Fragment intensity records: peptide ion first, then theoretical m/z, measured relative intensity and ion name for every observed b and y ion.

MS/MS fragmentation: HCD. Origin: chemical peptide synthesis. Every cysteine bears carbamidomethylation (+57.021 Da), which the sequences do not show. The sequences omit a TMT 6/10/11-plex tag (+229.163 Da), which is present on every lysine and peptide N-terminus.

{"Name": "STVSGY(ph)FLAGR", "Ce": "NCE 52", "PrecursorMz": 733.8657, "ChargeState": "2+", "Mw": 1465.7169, "peak_list": {"175.119": [100, "y1"], "232.140": [36, "y2"], "303.178": [26, "y3"], "317.202": [61, "b1"], "416.262": [11, "y4"], "418.250": [64, "b2"], "517.318": [33, "b3"], "563.330": [7, "y5"], "604.350": [31, "b4"], "661.372": [62, "b5"], "904.401": [17, "b6"]}}

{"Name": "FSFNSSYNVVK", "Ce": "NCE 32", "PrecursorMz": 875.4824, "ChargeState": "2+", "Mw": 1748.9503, "peak_list": {"376.276": [100, "y1"], "377.239": [43, "b1"], "464.271": [31, "b2"], "475.344": [55, "y2"], "574.413": [19, "y3"], "611.339": [19, "b3"], "688.456": [26, "y4"], "725.382": [28, "b4"], "812.414": [21, "b5"], "851.519": [19, "y5"], "899.446": [24, "b6"], "938.551": [20, "y6"], "1025.583": [21, "y7"], "1062.509": [18, "b7"], "1139.626": [19, "y8"], "1176.552": [42, "b8"], "1275.621": [35, "b9"], "1286.694": [13, "y9"], "1373.726": [28, "y10"], "1374.689": [39, "b10"]}}

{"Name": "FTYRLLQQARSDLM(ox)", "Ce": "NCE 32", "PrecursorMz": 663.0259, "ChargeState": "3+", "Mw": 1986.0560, "peak_list": {"166.053": [100, "y1"], "279.137": [23, "y2"], "377.239": [15, "b1"], "399.229": [69, "b4++"], "455.771": [15, "b5++"], "478.286": [23, "b2"], "512.313": [15, "b6++"], "576.342": [46, "b7++"], "640.372": [46, "b8++"], "675.890": [46, "b9++"], "708.334": [23, "y6"], "805.920": [8, "y13++"], "836.393": [15, "y7"], "854.970": [15, "b12++"], "911.512": [15, "b13++"], "964.452": [15, "y8"]}}

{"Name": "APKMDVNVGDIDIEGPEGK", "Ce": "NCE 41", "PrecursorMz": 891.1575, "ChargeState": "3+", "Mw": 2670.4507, "peak_list": {"301.207": [46, "b1"], "330.200": [5, "y4++"], "376.276": [28, "y1"], "378.263": [6, "b3++"], "433.297": [65, "y2"], "443.783": [3, "b4++"], "501.296": [100, "b5++"], "550.831": [11, "b6++"], "562.340": [13, "y3"], "607.852": [47, "b7++"], "657.386": [9, "b8++"], "659.393": [34, "y4"], "685.897": [7, "b9++"], "716.414": [60, "y5"], "743.410": [33, "b10++"], "755.518": [4, "b3"], "845.457": [27, "y6"], "857.466": [12, "b12++"], "958.541": [8, "y7"], "1001.585": [11, "b5"], "1073.568": [5, "y8"], "1186.652": [6, "y9"], "1214.697": [5, "b7"]}}

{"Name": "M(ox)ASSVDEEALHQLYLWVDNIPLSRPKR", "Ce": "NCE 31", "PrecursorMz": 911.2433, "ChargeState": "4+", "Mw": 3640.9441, "peak_list": {"655.417": [60, "y9++"], "708.337": [40, "b11++"], "772.367": [60, "b12++"], "788.788": [60, "y17+++"], "828.909": [40, "b13++"], "836.402": [20, "b6"], "855.504": [40, "y12++"], "993.578": [100, "y14++"], "1050.120": [80, "y15++"], "1114.149": [80, "y16++"], "1165.524": [40, "b9"], "1182.679": [60, "y17++"], "1278.609": [40, "b10"]}}

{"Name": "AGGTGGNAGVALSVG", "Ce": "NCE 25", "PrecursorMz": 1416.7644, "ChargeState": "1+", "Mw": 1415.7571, "peak_list": {"301.207": [7, "b1"], "358.229": [5, "b2"], "516.298": [13, "b4"], "573.319": [11, "b5"], "630.341": [8, "b6"], "744.384": [28, "b7"], "787.431": [5, "y9"], "815.421": [51, "b8"], "872.442": [27, "b9"], "901.474": [4, "y11"], "971.511": [96, "b10"], "1042.548": [81, "b11"], "1116.564": [11, "y14"], "1155.632": [100, "b12"], "1242.664": [63, "b13"], "1341.732": [78, "b14"]}}

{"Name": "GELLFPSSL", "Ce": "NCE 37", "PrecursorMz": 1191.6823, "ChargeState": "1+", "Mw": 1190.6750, "peak_list": {"219.134": [2, "y2"], "287.192": [7, "b1"], "306.166": [1, "y3"], "403.219": [6, "y4"], "416.234": [80, "b2"], "529.318": [100, "b3"], "550.287": [2, "y5"], "642.402": [73, "b4"], "789.471": [14, "b5"]}}

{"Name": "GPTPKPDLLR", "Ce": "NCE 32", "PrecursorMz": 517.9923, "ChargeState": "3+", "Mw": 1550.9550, "peak_list": {"175.119": [32, "y1"], "287.192": [7, "b1"], "288.203": [2, "y2"], "401.287": [44, "y3"], "470.305": [34, "b5++"], "485.292": [6, "b3"], "534.342": [9, "y7++"], "576.345": [100, "b7++"], "613.367": [6, "y5"], "632.887": [30, "b8++"], "633.393": [28, "y9++"], "689.429": [35, "b9++"], "1067.677": [1, "y7"]}}

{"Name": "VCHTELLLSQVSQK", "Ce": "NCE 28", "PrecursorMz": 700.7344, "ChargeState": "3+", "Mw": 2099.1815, "peak_list": {"345.721": [1, "y4++"], "364.192": [3, "b4++"], "376.276": [22, "y1"], "409.750": [3, "y5++"], "428.713": [23, "b5++"], "453.266": [4, "y6++"], "485.255": [82, "b6++"], "504.334": [19, "y2"], "509.808": [2, "y7++"], "541.797": [100, "b7++"], "566.350": [1, "y8++"], "591.366": [98, "y3"], "598.339": [49, "b8++"], "626.328": [3, "b3"], "641.855": [23, "b9++"], "690.435": [42, "y4"], "705.884": [39, "b10++"], "727.376": [3, "b4"], "755.418": [37, "b11++"], "798.935": [8, "b12++"], "818.493": [16, "y5"], "856.418": [4, "b5"], "862.964": [3, "b13++"], "905.525": [36, "y6"], "969.503": [6, "b6"], "1018.609": [12, "y7"], "1082.587": [8, "b7"], "1131.693": [2, "y8"], "1195.671": [7, "b8"], "1282.703": [3, "b9"]}}

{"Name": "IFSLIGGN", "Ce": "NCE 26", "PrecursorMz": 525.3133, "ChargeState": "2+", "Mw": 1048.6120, "peak_list": {"133.061": [85, "y1"], "190.082": [31, "y2"], "247.104": [58, "y3"], "343.254": [4, "b1"], "360.188": [15, "y4"], "490.323": [5, "b2"], "577.355": [16, "b3"], "690.439": [100, "b4"], "803.523": [92, "b5"], "860.544": [38, "b6"], "917.566": [36, "b7"]}}

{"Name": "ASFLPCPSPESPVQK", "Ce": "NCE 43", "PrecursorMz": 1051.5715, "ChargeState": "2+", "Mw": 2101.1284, "peak_list": {"301.207": [38, "b1"], "376.276": [30, "y1"], "388.239": [100, "b2"], "504.334": [27, "y2"], "535.308": [84, "b3"], "603.403": [3, "y3"], "648.392": [31, "b4"], "700.456": [27, "y4"], "745.445": [1, "b5"], "787.488": [12, "y5"], "905.475": [3, "b6"], "916.530": [1, "y6"], "1013.583": [9, "y7"], "1100.615": [2, "y8"], "1197.668": [3, "y9"]}}

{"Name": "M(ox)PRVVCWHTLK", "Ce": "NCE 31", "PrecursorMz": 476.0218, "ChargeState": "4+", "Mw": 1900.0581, "peak_list": {"295.707": [3, "y3++"], "364.237": [8, "y4++"], "376.276": [76, "y1"], "377.206": [8, "b1"], "414.752": [5, "b5++"], "437.893": [21, "b8+++"], "476.610": [45, "y9+++"], "489.360": [92, "y2"], "494.767": [24, "b6++"], "508.961": [3, "y10+++"], "509.271": [5, "b10+++"], "537.292": [5, "y6++"], "586.826": [5, "y7++"], "587.807": [32, "b7++"], "590.407": [100, "y3"], "636.360": [5, "y8++"], "656.336": [11, "b8++"], "727.466": [5, "y4"], "988.527": [3, "b6"]}}